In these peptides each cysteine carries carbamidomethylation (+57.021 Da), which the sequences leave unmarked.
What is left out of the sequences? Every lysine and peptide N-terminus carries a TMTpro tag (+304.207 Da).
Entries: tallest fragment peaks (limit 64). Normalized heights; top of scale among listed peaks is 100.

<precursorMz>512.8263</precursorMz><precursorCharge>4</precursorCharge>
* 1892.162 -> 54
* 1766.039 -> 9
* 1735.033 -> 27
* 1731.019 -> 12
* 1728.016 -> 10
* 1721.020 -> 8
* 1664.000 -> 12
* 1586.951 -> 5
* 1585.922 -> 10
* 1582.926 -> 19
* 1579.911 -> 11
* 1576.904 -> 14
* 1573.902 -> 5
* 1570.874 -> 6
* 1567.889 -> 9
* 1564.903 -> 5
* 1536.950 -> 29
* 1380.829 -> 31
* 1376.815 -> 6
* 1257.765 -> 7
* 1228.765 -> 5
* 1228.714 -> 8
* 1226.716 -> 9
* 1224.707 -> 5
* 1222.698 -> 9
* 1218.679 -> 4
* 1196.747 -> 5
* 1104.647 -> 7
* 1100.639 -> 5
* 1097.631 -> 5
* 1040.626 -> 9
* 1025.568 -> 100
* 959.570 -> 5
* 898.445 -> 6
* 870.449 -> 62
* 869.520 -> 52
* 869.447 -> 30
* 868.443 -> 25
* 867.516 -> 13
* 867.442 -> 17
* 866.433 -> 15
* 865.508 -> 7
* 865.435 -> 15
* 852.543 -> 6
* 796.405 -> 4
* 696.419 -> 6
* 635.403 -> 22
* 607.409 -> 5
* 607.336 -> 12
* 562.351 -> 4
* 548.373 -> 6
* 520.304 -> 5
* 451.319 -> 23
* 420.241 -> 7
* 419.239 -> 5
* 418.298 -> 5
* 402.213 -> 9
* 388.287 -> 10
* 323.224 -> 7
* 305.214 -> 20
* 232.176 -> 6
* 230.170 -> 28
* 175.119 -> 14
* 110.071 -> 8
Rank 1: KDKEPSK (90%)
Modifications: only the fixed ones
Chemical formula: C67[13C]28H162N14[15N]8O25
Matched intensity: 8%
Stretches of unproven order: K1-D2, K3-E4, P5-S6
Labelled peaks: y1 = 451.319; y3 = 635.403; whole tag = 305.214; b2 = 852.543; y5 = 1196.747

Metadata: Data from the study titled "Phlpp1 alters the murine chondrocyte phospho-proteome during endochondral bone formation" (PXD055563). The sample is from Mus musculus. Conditions of this sample: material: chondrocytes; extract: total protein (unenriched); fraction: 02. The peptides result from digestion with trypsin. The data come from Orbitrap Fusion Lumos.